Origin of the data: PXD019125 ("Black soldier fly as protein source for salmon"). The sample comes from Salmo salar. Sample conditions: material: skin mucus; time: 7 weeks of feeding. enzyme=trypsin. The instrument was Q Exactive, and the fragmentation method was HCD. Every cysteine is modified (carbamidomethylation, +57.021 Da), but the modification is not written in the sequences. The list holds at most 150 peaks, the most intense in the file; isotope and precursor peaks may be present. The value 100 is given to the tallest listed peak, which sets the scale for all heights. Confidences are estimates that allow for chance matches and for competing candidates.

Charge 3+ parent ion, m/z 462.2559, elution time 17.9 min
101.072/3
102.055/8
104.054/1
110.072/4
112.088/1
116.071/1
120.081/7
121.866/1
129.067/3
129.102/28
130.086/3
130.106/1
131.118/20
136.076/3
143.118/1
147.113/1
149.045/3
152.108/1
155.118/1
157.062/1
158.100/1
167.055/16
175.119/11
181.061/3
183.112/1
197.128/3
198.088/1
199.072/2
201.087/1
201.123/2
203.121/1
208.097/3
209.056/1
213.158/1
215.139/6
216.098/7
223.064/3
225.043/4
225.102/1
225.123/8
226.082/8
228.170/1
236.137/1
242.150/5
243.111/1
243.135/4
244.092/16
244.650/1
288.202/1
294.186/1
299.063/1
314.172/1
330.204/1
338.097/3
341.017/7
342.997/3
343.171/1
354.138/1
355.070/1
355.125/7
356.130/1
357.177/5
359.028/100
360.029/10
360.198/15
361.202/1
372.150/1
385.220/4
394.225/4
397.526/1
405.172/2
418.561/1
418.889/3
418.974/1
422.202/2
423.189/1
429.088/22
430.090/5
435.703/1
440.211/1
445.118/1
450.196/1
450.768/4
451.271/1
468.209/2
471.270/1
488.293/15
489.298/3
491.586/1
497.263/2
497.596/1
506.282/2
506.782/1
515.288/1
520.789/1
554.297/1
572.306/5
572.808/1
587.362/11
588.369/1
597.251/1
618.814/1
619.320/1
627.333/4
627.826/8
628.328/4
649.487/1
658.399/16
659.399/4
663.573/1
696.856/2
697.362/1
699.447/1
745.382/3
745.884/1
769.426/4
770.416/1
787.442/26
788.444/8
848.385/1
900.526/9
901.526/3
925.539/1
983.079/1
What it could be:
* LQNEIEAVKGQR | 99%
Monoisotopic mass: 1383.7470 Da | Error: -0.8 ppm | Cleavages seen: 9 of 11 | Protein match: Keratin, type II cytoskeletal 8 (LOC106583604, A0A1S3P767) | Position in protein: 350-361 | Organism: Salmo salar | Neutral mass: 1383.746 Da | Residues the ladder does not order: L1-Q2, G10-Q11
Fragment annotation:
Imm-Q	101.072
Imm-E	102.055
Imm-R-NH3	112.088
y1+	175.119
b2-NH3+	225.123
y4-NH3++	236.137
b2+	242.150
y4++	244.650
y5++	294.186
IEA internal	314.172
y3-NH3+	343.171
QNE-H2O internal	354.138
NEI internal	357.177
y3+	360.198
y3+ iso1	361.202
QNE internal	372.150
y7-H2O++	385.220
y7++	394.225
y8++	450.768
y8++ iso1	451.271
b4-NH3+	468.209
y4-NH3+	471.270
y4+	488.293
y4+ iso1	489.298
y9-H2O++	506.282
y9-H2O++ iso1	506.782
y9++	515.288
y10++	572.306
y10++ iso1	572.808
y5+	587.362
y5+ iso1	588.369
y11-H2O++	627.333
y11-NH3++	627.826
y11-NH3++ iso1	628.328
y6+	658.399
y6+ iso1	659.399
y7-H2O+	769.426
y7-NH3+	770.416
y7+	787.442
y7+ iso1	788.444
y8+	900.526
y8+ iso1	901.526